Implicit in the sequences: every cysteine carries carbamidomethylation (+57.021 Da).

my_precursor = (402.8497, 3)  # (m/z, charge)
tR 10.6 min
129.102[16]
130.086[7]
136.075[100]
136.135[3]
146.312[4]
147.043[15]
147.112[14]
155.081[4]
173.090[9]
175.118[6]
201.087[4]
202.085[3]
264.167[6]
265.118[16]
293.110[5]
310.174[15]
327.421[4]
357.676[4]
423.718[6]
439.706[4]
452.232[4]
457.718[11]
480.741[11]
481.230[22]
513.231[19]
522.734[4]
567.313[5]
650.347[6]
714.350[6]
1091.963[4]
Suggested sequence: YEAEM(+15.99)KEYK, 0.99
PTMs: oxidation on M5 | Precursor mass error: -0.1 ppm | Intensity explained: 71% | Bond coverage: 5 of 8 | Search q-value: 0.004 | Protein match: FACT complex subunit ssrp1-B (hmg-3, O01683) | Location: 619-627 | Precursor neutral mass: 1205.527 Da
Assigned peaks:
| m/z | ion |
|---|---|
| 136.075 | Y immonium |
| 513.231 | y8-H2O++ |
| 265.118 | a2 |
| 129.102 | y1-H2O |
| 310.174 | y2 |
| 147.112 | y1 |
| 457.718 | y7++ |
| 173.090 | int(EA-CO) |
| 130.086 | y1-NH3 |
| 650.347 | y5-CH4SO |
| 714.350 | y5 |
| 293.110 | b2 |
| 567.313 | y4 |
| 201.087 | int(EA) |
| 357.676 | y5++ |

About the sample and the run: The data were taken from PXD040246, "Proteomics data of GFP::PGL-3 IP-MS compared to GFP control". Sample from Caenorhabditis elegans. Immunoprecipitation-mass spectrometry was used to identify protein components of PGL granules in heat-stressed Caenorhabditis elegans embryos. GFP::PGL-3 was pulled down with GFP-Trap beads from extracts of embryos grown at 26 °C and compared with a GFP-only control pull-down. The peptides result from digestion with trypsin. Precursors were fragmented using HCD; instrument: Orbitrap Exploris 480.